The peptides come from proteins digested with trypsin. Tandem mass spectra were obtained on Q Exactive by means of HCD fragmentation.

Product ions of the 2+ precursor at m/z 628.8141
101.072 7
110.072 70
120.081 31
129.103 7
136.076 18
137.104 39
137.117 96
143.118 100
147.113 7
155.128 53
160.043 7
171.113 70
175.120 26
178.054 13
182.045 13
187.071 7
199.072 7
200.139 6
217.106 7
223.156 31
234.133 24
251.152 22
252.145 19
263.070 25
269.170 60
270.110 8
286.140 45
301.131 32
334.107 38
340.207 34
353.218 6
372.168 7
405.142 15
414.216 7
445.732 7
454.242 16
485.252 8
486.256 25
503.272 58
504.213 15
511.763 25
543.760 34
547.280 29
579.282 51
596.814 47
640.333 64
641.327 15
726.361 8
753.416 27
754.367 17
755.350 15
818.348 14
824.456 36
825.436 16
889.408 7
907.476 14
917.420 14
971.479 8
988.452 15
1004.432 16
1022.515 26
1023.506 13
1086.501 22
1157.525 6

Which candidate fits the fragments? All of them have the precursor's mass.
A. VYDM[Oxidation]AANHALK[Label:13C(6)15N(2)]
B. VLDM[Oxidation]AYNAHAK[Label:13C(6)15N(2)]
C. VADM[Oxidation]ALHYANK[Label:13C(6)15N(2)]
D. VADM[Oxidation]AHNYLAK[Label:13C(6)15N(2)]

Candidate C: VADM[Oxidation]ALHYANK[Label:13C(6)15N(2)]. Matched b and y fragment ions: 2 for A, 2 for B, 15 for C and 11 for D.

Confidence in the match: confident, 99%
Ions assigned:
  143.118 a_2
  137.117 y_1-H2O
  171.113 b_2
  110.072 immonium H
  640.333 y_5
  269.170 y_2
  503.272 y_4
  155.128 y_1
  579.282 y_10++
  596.814 p-CH4SO++
  286.140 b_3
  334.107 int ADM[Oxidation]
  824.456 y_7
  543.760 y_9++
  340.207 y_3
  301.131 int HY
  223.156 int LH-CO
  547.280 y_10-CH4SO++
  753.416 y_6
  1022.515 y_9-CH4SO
  263.070 int DM[Oxidation]
  511.763 y_9-CH4SO++
  251.152 int LH
  252.145 y_2-NH3
  136.076 immonium Y
  504.213 b_5
  405.142 int ADM[Oxidation]A
  988.452 b_9
  917.420 b_8
  485.252 int ALHY
  971.479 y_8
  187.071 int AD
  414.216 int LHY
  372.168 int HYA